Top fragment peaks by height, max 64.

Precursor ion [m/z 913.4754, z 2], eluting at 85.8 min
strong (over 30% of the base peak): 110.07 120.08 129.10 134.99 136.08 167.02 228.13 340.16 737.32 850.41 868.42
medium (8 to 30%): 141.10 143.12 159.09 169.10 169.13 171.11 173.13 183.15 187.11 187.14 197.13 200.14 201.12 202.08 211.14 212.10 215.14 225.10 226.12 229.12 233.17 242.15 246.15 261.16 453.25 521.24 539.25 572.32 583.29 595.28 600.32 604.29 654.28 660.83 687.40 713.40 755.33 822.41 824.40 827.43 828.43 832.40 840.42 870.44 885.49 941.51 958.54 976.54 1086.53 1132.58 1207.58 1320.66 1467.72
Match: SHNSIDTIPNQLFINL
Confidence in the match: high, 99%
Lower-ranked matches: nothing close
Bonds covered: 9 of 15 | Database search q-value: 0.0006 | Observed mass: 1824.936 Da
Assigned peaks:
ion	m/z
imm H	110.07
imm F	120.08
b2	225.10
y2-H2O	228.13
y2-NH3	229.12
y2	246.15
int(PNQ)	340.16
int(IPNQ)	453.25
b5-H2O	521.24
b5	539.25
b11-H2O++	595.28
int(PNQLF)	600.32
b11++	604.29
b6	654.28
b12++	660.83
int(PNQLFI)	713.40
b7-H2O	737.32
b7	755.33
a8	840.42
b8-H2O	850.41
b8	868.42
y8-NH3	941.51
y8	958.54
b11	1207.58
b12	1320.66
b13	1467.72

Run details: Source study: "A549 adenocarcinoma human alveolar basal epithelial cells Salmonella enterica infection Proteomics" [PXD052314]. Organisms in this study: Escherichia coli and Homo sapiens. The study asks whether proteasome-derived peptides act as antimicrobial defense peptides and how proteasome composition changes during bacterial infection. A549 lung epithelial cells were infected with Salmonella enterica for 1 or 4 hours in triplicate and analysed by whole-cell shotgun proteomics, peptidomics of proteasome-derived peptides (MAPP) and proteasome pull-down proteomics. Experimental condition: strain: A549; material: cells. Digestion: none; peptides measured without protease treatment. Instrument used: Orbitrap Exploris 480. Fragmentation used: HCD.